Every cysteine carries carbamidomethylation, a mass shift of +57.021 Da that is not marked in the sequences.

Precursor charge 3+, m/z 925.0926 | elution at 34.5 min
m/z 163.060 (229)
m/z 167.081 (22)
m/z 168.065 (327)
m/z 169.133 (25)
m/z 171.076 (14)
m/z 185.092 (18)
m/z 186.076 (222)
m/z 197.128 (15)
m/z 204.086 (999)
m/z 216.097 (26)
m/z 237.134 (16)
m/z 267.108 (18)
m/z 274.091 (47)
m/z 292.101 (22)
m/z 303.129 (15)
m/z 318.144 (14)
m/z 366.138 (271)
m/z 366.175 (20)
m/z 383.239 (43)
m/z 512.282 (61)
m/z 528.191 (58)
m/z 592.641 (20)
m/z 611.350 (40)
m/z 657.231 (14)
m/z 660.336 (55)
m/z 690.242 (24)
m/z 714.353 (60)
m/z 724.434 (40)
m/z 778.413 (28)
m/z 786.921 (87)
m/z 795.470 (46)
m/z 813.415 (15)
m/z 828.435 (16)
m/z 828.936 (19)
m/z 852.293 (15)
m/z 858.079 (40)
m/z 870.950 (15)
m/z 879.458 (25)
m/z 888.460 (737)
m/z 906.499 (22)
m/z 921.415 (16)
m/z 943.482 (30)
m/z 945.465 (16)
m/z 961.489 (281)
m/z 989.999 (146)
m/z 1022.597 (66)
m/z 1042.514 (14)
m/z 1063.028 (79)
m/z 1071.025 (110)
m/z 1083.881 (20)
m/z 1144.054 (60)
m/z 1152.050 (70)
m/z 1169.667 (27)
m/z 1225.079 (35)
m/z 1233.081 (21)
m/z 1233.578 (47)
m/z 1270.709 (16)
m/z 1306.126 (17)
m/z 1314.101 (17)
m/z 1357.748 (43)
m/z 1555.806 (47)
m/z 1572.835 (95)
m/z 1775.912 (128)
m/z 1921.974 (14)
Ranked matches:
1. TNSTFVQALVEHVK carrying about 1200 Da of N-glycan of unsettled composition	0.90
Precursor neutral mass: 2772.256 Da
Fragment matches:
m/z 168.065: HexNAc-2H2O oxonium
m/z 186.076: HexNAc-H2O oxonium
m/z 204.086: HexNAc oxonium
m/z 216.097: b(2)
m/z 237.134: internal HV
m/z 267.108: internal EH
m/z 303.129: b(3)
m/z 366.138: HexHexNAc oxonium
m/z 366.175: internal VEH
m/z 383.239: y(3)
m/z 512.282: y(4)
m/z 528.191: Hex2HexNAc oxonium
m/z 592.641: Y1^3
m/z 611.350: y(5)
m/z 660.336: Y2^3
m/z 714.353: Y3^3
m/z 724.434: y(6)
m/z 786.921: Y0^2
m/z 795.470: y(7)
m/z 888.460: Y1^2
m/z 906.499: y(8)-17
m/z 945.465: b(9)-17
m/z 961.489: Y1+Fuc^2
m/z 989.999: Y2^2
m/z 1022.597: y(9)
m/z 1063.028: Y2+Fuc^2
m/z 1071.025: Y3^2
m/z 1152.050: Y4^2
m/z 1169.667: y(10)
m/z 1233.081: Y5^2
m/z 1233.578: Y5^2 13C
m/z 1270.709: y(11)
m/z 1357.748: y(12)
m/z 1572.835: Y0
m/z 1775.912: Y1
m/z 1921.974: Y1+Fuc

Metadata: Protein digestion was performed with trypsin. The method of fragmentation was HCD.